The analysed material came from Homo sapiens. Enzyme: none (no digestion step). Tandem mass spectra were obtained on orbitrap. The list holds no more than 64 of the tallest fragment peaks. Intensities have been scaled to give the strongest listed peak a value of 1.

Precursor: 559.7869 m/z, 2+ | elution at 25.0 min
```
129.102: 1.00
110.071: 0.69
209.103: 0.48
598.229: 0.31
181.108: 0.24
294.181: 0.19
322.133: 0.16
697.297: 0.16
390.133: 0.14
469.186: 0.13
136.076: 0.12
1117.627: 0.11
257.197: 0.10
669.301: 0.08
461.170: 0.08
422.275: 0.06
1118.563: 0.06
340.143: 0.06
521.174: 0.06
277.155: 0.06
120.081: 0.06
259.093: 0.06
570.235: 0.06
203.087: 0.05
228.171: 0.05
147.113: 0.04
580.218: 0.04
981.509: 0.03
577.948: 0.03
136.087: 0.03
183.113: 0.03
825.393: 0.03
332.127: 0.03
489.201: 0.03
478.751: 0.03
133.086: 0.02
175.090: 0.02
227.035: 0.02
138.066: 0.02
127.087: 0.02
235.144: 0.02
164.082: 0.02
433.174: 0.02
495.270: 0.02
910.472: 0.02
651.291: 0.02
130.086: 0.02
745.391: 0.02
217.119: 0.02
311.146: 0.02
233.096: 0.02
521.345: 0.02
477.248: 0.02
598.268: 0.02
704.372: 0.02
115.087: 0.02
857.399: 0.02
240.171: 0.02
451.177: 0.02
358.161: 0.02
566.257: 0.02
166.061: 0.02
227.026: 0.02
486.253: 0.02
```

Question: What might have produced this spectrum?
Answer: HAMEEVKKF (confidence 0.99)

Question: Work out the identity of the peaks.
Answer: {"294.181": "y2", "422.275": "y3", "521.345": "y4", "910.472": "y7", "981.509": "y8", "209.103": "b2", "340.143": "b3", "469.186": "b4", "598.229": "b5", "697.297": "b6", "825.393": "b7", "477.248": "b8^2", "277.155": "y2-17", "322.133": "b3-18", "451.177": "b4-18", "580.218": "b5-18", "181.108": "a2", "570.235": "a5", "669.301": "a6", "1118.563": "precursor", "175.090": "int(AM-28)", "203.087": "int(AM)", "228.171": "int(VK)", "257.197": "int(KK)", "259.093": "int(EE)", "332.127": "int(AME)", "358.161": "int(EEV)", "390.133": "int(MEE)", "461.170": "int(AMEE)", "486.253": "int(EEVK)", "489.201": "int(MEEV)", "110.071": "imm. H", "120.081": "imm. F"}

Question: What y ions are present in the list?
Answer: y2, y3, y4, y7 and y8.